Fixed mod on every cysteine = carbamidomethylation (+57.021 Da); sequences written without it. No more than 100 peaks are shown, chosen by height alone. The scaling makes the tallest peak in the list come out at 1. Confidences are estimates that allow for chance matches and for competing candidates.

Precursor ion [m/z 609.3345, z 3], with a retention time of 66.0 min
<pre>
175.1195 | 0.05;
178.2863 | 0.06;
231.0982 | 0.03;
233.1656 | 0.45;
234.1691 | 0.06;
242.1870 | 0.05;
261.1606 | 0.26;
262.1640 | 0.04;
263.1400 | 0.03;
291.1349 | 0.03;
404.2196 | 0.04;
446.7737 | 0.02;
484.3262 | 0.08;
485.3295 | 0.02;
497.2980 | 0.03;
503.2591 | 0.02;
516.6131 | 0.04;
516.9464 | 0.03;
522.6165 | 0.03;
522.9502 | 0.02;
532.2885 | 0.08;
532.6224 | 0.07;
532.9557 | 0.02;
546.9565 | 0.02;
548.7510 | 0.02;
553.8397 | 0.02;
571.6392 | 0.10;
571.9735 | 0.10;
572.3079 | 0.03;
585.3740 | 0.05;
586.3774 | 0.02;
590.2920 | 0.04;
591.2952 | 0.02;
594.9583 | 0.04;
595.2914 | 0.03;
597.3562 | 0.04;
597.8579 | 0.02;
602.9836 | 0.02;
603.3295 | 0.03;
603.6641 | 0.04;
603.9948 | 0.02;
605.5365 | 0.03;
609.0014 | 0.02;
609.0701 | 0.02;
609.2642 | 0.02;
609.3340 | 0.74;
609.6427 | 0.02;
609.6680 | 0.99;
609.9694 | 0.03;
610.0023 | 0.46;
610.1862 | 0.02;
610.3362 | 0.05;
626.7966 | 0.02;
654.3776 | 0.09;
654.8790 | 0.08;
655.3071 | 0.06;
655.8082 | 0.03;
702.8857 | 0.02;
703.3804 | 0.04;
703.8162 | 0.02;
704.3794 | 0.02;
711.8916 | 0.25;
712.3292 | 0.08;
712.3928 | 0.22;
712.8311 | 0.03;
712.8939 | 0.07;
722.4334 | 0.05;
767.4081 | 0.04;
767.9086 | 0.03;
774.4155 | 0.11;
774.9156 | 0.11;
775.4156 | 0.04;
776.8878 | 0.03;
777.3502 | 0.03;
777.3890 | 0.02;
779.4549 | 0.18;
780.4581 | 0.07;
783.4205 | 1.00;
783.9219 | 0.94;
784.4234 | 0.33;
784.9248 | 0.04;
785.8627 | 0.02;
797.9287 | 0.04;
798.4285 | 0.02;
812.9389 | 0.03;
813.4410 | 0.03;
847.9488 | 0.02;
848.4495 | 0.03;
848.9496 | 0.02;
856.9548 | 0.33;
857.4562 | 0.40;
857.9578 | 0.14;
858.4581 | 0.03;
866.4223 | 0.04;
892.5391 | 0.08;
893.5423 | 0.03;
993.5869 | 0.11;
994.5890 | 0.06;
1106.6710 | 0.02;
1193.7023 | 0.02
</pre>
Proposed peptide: IFE(me)DNSLTIGHTPLVR, probability 0.90
Molecular formula: C82H132N22O25; Monoisotopic mass: 1824.9734 Da; Backbone bonds with an ion: 13 of 15; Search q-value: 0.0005; Protein's organism: Escherichia coli; Precursor neutral mass: 1824.982 Da; Stretches of unproven order: P13-V15
Peak identities: 175.12 y1, 484.33 y4, 585.37 y5, 722.43 y6, 779.45 y7, 892.54 y8, 446.77 y8²⁺, 993.59 y9, 497.30 y9²⁺, 1106.67 y10, 553.84 y10²⁺, 1193.70 y11, 597.36 y11²⁺, 654.38 y12²⁺, 711.89 y13²⁺, 783.42 y14²⁺, 522.62 y14³⁺, 856.95 y15²⁺, 571.64 y15³⁺, 261.16 b2, 404.22 b3, 702.89 y13-H2O²⁺, 703.38 y13-NH3²⁺, 774.42 y14-H2O²⁺, 847.95 y15-H2O²⁺, 848.45 y15-NH3²⁺, 233.17 a2, 603.33 precursor-H2O³⁺, 609.33 precursor³⁺, 263.14 internal FE(me)-CO, 291.13 internal FE(me), 234.17 a2 M+1, 262.16 b2 M+1, 485.33 y4 M+1, 522.95 y14³⁺ M+1, 571.97 y15³⁺ M+1, 572.31 y15³⁺ M+2, 586.38 y5 M+1, 597.86 y11²⁺ M+1, 603.66 precursor-H2O³⁺ M+1, 603.99 precursor-H2O³⁺ M+2, 609.67 precursor³⁺ M+1, 610.00 precursor³⁺ M+2, 610.34 precursor³⁺ M+3, 654.88 y12²⁺ M+1, 712.39 y13²⁺ M+1, 712.89 y13²⁺ M+2, 774.92 y14-H2O²⁺ M+1, 775.42 y14-H2O²⁺ M+2, 780.46 y7 M+1, 783.92 y14²⁺ M+1, 784.42 y14²⁺ M+2, 784.92 y14²⁺ M+3, 848.95 y15-NH3²⁺ M+1, 857.46 y15²⁺ M+1, 857.96 y15²⁺ M+2, 858.46 y15²⁺ M+3, 893.54 y8 M+1, 994.59 y9 M+1

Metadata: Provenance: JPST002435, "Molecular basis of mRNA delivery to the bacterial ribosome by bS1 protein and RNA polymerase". The sample originates from Escherichia coli. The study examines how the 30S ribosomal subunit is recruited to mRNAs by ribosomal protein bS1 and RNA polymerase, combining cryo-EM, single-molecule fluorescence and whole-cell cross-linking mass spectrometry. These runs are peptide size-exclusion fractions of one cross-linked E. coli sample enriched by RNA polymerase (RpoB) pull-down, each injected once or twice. Recorded for this sample: fraction: peptide SEC fraction 9. Enzyme used for proteolysis: trypsin. Recorded with HCD fragmentation (instrument: Orbitrap Fusion Lumos).